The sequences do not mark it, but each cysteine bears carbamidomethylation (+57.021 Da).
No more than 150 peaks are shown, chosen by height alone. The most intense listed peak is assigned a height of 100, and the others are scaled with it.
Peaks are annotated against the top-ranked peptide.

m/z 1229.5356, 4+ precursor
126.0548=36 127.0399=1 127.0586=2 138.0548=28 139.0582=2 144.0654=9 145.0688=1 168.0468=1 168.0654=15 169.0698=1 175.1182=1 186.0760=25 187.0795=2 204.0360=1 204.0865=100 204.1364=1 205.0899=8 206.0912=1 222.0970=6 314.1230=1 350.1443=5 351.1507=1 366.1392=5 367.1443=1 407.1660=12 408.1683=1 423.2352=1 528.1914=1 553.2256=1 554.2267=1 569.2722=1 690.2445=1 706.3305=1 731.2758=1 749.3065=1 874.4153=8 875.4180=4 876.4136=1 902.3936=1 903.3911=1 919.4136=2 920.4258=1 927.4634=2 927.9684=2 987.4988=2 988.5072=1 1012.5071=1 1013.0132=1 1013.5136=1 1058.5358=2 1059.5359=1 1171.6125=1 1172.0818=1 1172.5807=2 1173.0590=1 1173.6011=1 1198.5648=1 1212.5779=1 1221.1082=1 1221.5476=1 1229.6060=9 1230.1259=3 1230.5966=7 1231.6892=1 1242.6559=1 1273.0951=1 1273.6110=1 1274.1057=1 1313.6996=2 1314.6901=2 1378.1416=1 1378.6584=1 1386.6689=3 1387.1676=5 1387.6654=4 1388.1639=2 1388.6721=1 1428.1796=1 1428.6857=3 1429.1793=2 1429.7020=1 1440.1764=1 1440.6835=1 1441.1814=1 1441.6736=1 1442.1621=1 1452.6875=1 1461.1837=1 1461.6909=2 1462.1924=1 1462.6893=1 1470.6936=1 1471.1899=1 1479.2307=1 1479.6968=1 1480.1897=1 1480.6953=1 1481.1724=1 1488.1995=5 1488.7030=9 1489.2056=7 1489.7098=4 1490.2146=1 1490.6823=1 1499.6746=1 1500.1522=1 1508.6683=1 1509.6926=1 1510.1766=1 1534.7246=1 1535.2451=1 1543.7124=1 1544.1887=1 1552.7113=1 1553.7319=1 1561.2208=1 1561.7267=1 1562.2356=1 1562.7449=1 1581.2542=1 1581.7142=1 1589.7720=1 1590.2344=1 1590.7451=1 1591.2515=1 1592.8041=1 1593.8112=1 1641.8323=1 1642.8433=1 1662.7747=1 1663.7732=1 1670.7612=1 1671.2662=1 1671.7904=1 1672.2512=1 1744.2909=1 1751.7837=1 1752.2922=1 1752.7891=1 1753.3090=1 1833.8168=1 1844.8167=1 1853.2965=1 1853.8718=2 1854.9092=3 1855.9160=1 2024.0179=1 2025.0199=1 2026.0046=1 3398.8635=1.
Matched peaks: 138.0548 -> ox HexNAc fragment, 139.0582 -> ox HexNAc fragment 13C, 144.0654 -> ox HexNAc fragment, 145.0688 -> ox HexNAc fragment 13C, 168.0654 -> ox HexNAc-2H2O, 169.0698 -> ox HexNAc-2H2O 13C, 186.0760 -> ox HexNAc-H2O, 187.0795 -> ox HexNAc-H2O 13C, 204.0865 -> ox HexNAc, 205.0899 -> ox HexNAc 13C, 206.0912 -> ox HexNAc 13C2, 366.1392 -> ox HexHexNAc, 367.1443 -> ox HexHexNAc 13C, 528.1914 -> ox Hex2HexNAc, 569.2722 -> y5, 874.4153 -> y8, 875.4180 -> y8 13C, 876.4136 -> y8 13C2, 919.4136 -> b9, 927.4634 -> y18++, 927.9684 -> y18++ 13C, 987.4988 -> y9, 988.5072 -> y9 13C, 1058.5358 -> y10, 1059.5359 -> y10 13C, 1172.0818 -> y23++, 1172.5807 -> y23++ 13C, 1313.6996 -> y13, 1386.6689 -> Y0++, 1387.1676 -> Y0++ 13C, 1387.6654 -> Y0++ 13C2, 1388.1639 -> Y0++ 13C3, 1488.1995 -> Y1++, 1488.7030 -> Y1++ 13C, 1489.2056 -> Y1++ 13C2, 1489.7098 -> Y1++ 13C3
Sequence: NISDGFDGIPDNVDAALALPAHSYSGR with an N-glycan of about 2143 Da, composition not settled (confidence 90%)
Observed mass: 4914.113 Da

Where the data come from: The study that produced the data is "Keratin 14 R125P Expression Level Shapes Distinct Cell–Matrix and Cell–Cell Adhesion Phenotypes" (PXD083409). The specimen is from Homo sapiens. The sample: material: integrin adhesion complexes from keratinocytes; time: 72 h culture; extract: DTBP-crosslinked integrin adhesion complex isolation, in-gel trypsin digestion. Digestion of the proteins employed trypsin. Spectrometer: Q Exactive HF.